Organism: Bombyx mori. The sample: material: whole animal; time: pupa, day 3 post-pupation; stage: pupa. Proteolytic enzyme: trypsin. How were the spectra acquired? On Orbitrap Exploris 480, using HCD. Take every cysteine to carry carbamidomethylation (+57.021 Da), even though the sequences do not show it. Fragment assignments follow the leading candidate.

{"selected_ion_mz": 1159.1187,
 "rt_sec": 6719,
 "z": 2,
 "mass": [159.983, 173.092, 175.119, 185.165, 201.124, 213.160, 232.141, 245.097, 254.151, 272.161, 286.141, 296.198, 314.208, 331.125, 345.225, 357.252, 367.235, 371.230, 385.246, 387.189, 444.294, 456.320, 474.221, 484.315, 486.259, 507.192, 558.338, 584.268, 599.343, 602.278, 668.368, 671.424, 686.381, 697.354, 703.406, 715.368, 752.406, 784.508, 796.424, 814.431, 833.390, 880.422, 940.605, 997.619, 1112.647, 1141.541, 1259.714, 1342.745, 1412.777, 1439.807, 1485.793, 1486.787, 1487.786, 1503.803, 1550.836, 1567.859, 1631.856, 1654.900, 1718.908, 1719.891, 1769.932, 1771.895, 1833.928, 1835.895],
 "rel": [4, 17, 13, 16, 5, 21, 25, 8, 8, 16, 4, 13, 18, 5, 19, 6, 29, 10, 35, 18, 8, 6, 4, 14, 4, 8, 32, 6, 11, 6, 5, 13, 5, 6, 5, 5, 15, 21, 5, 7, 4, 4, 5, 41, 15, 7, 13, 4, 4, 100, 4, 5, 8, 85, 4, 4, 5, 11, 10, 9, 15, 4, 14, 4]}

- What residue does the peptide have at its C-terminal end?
  R (arginine).

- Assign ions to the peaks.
  173.092 int TA
175.119 y1+
185.165 a2+
201.124 int VT
213.160 b2+
232.141 y2+
245.097 int PM(ox)
254.151 int VTA-H2O
272.161 int VTA
286.141 int AVD
296.198 b3-H2O+
314.208 b3+
331.125 int DSQ
345.225 y3+
357.252 a4+
367.235 b4-H2O+
371.230 int VTAV
385.246 b4+
387.189 int TAVD
444.294 y4+
456.320 a5+
484.315 b5+
507.192 int PM(ox)FD
558.338 y5+
599.343 b6+
668.368 b7-H2O+
671.424 y6+
686.381 b7+
752.406 y14++
784.508 y7+
796.424 b8-H2O+
814.431 b8+
940.605 y9+
997.619 y10+
1112.647 y11+
1259.714 y12+
1342.745 y13-CH4SO+
1439.807 y14-CH4SO+
1485.793 y14-H2O+
1486.787 y14-NH3+
1487.786 y14-NH3+ 13C
1503.803 y14+
1567.859 y15-CH4SO+
1631.856 y15+
1654.900 y16-CH4SO+
1718.908 y16+
1769.932 y17-CH4SO+
1833.928 y17+

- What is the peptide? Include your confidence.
  IVTAVDSQPM(ox)FDGGVLINVLGR (firm, 99%)

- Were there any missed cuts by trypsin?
  Zero missed sites.